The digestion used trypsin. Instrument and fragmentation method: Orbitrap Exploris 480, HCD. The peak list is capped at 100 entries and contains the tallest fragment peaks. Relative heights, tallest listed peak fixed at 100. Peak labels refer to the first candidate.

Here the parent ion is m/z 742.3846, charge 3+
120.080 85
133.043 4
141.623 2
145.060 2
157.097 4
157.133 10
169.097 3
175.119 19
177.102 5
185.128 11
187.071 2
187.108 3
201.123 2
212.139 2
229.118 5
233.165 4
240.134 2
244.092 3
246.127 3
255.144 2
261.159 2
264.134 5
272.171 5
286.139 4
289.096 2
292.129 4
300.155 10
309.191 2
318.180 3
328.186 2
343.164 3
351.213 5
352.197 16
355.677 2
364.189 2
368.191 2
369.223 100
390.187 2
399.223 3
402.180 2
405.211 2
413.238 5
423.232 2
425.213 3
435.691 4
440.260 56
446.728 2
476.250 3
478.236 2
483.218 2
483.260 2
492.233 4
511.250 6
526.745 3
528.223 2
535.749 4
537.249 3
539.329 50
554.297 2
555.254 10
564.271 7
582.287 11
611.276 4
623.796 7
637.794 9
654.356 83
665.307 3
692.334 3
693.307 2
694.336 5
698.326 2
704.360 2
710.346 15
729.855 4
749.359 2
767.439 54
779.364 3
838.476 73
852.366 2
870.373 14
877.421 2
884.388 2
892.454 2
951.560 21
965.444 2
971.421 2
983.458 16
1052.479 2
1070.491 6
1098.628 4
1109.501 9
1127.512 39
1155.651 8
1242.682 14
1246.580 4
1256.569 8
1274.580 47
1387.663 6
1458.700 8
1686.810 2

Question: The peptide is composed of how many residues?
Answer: 22 residues.

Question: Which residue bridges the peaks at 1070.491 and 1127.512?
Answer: Gap: 57.021 | Match: glycine (G) | Residue mass: 57.021

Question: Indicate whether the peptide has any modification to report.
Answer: Yes, specifically carbamidomethylation on C9.

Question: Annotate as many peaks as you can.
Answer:
175.119 y1
272.171 y2
369.223 y3
440.260 y4
539.329 y5
654.356 y6
767.439 y7
838.476 y8
951.560 y9
1098.628 y10
1155.651 y11
1242.682 y12
157.097 b2
286.139 b3
343.164 b4
511.250 b6
582.287 b7
710.346 b8
870.373 b9
983.458 b10
1070.491 b11
1127.512 b12
1274.580 b13
1387.663 b14
1458.700 b15
1686.810 b17
255.144 y2-NH3
351.213 y3-H2O
352.197 y3-NH3
423.232 y4-NH3
564.271 b7-H2O
692.334 b8-H2O
852.366 b9-H2O
965.444 b10-H2O
1052.479 b11-H2O
1109.501 b12-H2O
1256.569 b13-H2O
1246.580 a13
145.060 int. SG
157.133 int. IA-CO
169.097 int. PA
185.128 int. IA
187.071 int. GE
201.123 int. IS
229.118 int. LD
233.165 int. FI-CO
240.134 int. PAA
244.092 int. GEG
261.159 int. FI
289.096 int. QC(cam)
292.129 int. SGF
300.155 int. ALD
318.180 int. GFI
328.186 int. LDV
368.191 int. PAAQ
399.223 int. ALDV
402.180 int. QC(cam)I
405.211 int. ISGF
413.238 int. IALD
528.223 int. PAAQC(cam)
120.080 immonium F
133.043 immonium C(cam)

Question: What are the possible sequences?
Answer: VGEGPAAQC(cam)ISGFIALDVAPPR (prob. 0.99)

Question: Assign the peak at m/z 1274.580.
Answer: The identity of the m/z 1274.580 peak is b13: the first 13 residues (VGEGPAAQCISGF), charge 1+.

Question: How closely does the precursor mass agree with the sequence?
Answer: The calculated m/z is 742.3843, so the error is +0.4 ppm.

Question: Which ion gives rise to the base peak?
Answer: That peak, m/z 369.223, is y3: the last 3 residues (PPR), charge 1+.